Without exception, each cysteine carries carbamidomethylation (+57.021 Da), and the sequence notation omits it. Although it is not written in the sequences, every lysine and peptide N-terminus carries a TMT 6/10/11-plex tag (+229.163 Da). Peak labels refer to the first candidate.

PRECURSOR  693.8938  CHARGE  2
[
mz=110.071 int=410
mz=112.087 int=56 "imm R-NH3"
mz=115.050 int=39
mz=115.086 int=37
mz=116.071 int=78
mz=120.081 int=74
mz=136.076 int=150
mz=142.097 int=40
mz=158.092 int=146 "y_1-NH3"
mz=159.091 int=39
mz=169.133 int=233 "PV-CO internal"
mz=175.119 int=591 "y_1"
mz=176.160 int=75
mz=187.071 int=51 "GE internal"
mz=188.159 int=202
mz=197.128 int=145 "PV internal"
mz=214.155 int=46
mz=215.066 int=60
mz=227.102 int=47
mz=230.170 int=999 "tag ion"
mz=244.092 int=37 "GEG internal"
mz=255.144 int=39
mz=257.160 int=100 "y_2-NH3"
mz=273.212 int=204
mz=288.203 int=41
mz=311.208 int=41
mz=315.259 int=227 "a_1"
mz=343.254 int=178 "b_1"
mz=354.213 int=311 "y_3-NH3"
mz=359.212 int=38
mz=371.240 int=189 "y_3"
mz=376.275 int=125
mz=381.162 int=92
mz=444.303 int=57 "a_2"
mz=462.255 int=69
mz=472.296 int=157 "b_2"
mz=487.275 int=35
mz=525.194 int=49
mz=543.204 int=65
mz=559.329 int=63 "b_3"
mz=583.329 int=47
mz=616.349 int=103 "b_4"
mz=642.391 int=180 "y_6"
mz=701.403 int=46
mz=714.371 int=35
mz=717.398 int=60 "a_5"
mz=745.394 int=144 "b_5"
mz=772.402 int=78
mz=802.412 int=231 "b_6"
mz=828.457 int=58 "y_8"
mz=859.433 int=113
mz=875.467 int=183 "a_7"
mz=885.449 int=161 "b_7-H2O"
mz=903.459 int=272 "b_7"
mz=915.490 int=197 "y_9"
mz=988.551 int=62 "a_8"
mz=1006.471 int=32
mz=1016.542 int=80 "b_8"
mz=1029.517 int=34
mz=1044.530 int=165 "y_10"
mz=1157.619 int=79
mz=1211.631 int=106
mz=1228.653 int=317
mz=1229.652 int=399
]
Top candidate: IESGEGTIPVR [99%]
Monoisotopic mass: 1385.7717 Da
Intensity explained: 62%
Bonds covered: 9 of 10
Source protein: Double-stranded RNA-specific editase 1 (ADARB1, P78563)
Order taken from the database: P9-V10

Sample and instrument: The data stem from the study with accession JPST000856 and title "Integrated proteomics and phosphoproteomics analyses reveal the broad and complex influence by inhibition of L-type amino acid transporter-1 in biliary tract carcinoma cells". Organism of origin: Homo sapiens. The sample: strain: KKU-100; material: biliary tract cancer cells; extract: whole proteome. Proteolysis was carried out with trypsin. Data were collected on Q Exactive.